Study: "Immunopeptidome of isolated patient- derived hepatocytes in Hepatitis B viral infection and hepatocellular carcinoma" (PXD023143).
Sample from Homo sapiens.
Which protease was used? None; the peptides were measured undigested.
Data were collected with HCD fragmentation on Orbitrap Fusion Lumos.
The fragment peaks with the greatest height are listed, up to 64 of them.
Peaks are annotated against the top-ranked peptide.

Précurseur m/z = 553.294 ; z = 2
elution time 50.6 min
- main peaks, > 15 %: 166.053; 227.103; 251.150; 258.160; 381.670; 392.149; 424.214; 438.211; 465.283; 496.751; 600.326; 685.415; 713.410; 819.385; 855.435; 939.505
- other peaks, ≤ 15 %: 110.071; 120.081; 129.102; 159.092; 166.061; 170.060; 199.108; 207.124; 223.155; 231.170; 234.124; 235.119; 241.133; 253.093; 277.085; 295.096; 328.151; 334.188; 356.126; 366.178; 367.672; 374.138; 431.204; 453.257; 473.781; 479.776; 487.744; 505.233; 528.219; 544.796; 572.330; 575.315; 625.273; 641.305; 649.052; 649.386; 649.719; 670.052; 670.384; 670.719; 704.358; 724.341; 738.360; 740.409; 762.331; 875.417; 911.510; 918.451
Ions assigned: 231.170 [y2], 465.283 [y4], 740.409 [y6], 855.435 [y7], 496.751 [y8^2], 251.150 [b2], 366.178 [b3], 641.305 [b5], 738.360 [b6], 875.417 [b7], 438.211 [b7^2], 487.744 [b8^2], 223.155 [a2], 334.188 [internal PHV], 528.219 [internal HDFQ], 110.071 [immonium H], 120.081 [immonium F]
Possible sequences:
  IHDFQPHVI (0.99)
Chemical formula: C52H76N14O13
Theoretical neutral mass: 1104.5716 Da
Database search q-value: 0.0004
Species: Homo sapiens
Observed mass: 1104.573 Da
Residues the ladder does not order: F4-Q5